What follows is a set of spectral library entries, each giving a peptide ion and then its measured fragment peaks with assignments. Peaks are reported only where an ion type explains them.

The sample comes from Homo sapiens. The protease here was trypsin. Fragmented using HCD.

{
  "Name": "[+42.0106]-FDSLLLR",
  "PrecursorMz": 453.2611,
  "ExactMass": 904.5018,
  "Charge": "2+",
  "masses": [120.081,162.092,175.119,190.087,288.203,305.114,374.138,392.149,401.287,444.257,487.218,514.377,601.407,698.421,716.434],
  "heights": [0.46,0.63,0.21,0.31,0.20,0.08,0.16,0.07,0.43,0.11,0.08,0.18,0.42,0.11,1.00],
  "ion": ["F immonium","a1+","y1+","b1+","y2+","b2+","b3-H2O+","b3+","y3+","prec-H2O++","b4-H2O+","y4+","y5+","y6-H2O+","y6+"]
}
P(correct): 0.99

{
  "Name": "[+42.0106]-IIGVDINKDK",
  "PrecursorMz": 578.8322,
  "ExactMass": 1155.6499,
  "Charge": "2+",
  "masses": [128.107,129.102,130.086,147.113,157.098,171.111,241.191,243.144,251.177,262.137,269.185,326.208,390.232,444.744,501.284,504.279,522.289,569.827,617.362,732.385,831.456,870.478,871.456,888.477,1001.563],
  "heights": [0.56,0.13,0.05,0.09,0.02,0.02,0.42,0.03,0.03,0.02,0.08,0.10,0.04,0.02,0.06,0.05,0.03,0.15,0.07,0.14,0.05,0.02,0.03,1.00,0.21],
  "ion": ["a1+","y1-H2O+","y1-NH3+","y1+","int. GV","int. IG","a2+","int. NK","b2-H2O+","y2+","b2+","b3+","y3+","y8++","y9++","y4+","b5-H2O+","prec-H2O++","y5+","y6+","y7+","y8-H2O+","y8-NH3+","y8+","y9+"]
}
P(correct): 0.99

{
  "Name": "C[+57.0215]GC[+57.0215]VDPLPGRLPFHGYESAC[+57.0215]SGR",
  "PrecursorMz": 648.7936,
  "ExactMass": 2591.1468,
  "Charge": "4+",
  "masses": [110.071,120.081,133.043,136.075,175.119,183.149,190.064,211.144,213.086,218.059,232.111,260.106,375.132,378.089,449.164,477.159,479.204,550.238,562.232,574.175,592.185,597.617,637.271,667.662,706.004,739.027,766.312,792.375,887.411,895.922,929.376,952.466,986.398,1000.990,1058.502],
  "heights": [0.34,0.07,0.50,0.07,0.06,0.36,0.12,0.15,0.05,0.33,0.17,0.06,0.10,0.37,0.04,0.04,0.04,0.05,0.09,0.06,0.13,0.21,0.16,0.33,0.10,0.04,0.13,0.06,0.09,1.00,0.08,0.07,0.24,0.26,0.05],
  "ion": ["H immonium","F immonium","a1+","Y immonium","y1+","int. PL-CO","a2+","int. PL","int. DP","b2+","int. C[+57.0215]V-CO","int. C[+57.0215]V","int. C[+57.0215]VD","b3+","a4+","b4+","y4+","y5+","y10++","b5-H2O+","b5+","y16+++","y6+","y18+++","y19+++","y20+++","y7+","y21+++","y16-NH3++","y16++","y8+","y17++","y9+","y18++","y19++"]
}
P(correct): 0.99